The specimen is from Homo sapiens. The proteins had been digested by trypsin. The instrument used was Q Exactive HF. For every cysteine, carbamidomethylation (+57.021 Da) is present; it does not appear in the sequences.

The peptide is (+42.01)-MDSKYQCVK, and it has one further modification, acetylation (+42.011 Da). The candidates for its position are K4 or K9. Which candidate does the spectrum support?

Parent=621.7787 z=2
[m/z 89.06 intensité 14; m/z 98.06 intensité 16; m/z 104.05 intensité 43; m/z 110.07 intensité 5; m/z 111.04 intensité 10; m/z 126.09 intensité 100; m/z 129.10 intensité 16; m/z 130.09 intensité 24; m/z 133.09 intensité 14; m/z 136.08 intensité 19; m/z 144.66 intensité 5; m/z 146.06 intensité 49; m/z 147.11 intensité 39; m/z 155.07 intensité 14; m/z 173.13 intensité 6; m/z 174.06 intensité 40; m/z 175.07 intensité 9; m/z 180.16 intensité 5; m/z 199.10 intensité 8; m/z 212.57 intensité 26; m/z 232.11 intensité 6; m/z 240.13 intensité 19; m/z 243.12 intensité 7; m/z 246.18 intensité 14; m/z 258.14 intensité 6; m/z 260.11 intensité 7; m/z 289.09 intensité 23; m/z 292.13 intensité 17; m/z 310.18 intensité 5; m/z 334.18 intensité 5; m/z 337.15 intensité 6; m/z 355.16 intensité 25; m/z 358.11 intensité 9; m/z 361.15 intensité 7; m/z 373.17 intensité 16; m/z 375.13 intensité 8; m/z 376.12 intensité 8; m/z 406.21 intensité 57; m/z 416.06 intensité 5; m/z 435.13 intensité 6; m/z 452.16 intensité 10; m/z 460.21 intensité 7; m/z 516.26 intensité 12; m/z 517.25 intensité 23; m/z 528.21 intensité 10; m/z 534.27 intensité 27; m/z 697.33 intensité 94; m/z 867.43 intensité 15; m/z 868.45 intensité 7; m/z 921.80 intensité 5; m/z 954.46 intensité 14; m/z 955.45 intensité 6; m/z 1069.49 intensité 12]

Assigned site K4: (+42.01)-MDSK(+42.01)YQCVK. Fits K4, not K9: y1 at 147.11, y3 at 406.21 and y5 at 697.33.

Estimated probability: 0.99
Fragment matches:
104.05,imm. M
126.09,imm. K(ac)-NH3
129.10,y1-H2O
130.09,y1-NH3
136.08,imm. Y
146.06,a1
147.11,y1
174.06,b1
232.11,int(CV-CO)
240.13,int(SK(+42.01)-H2O)
246.18,y2
258.14,int(SK(+42.01))
260.11,int(CV)
289.09,b2
292.13,int(YQ)
334.18,int(K(+42.01)Y)
355.16,int(DSK(+42.01)-H2O)
358.11,b3-H2O
373.17,int(DSK(+42.01))
376.12,b3
406.21,y3
452.16,int(YQC)
517.25,y4-NH3
528.21,b4-H2O
534.27,y4
697.33,y5
867.43,y6
954.46,y7
1069.49,y8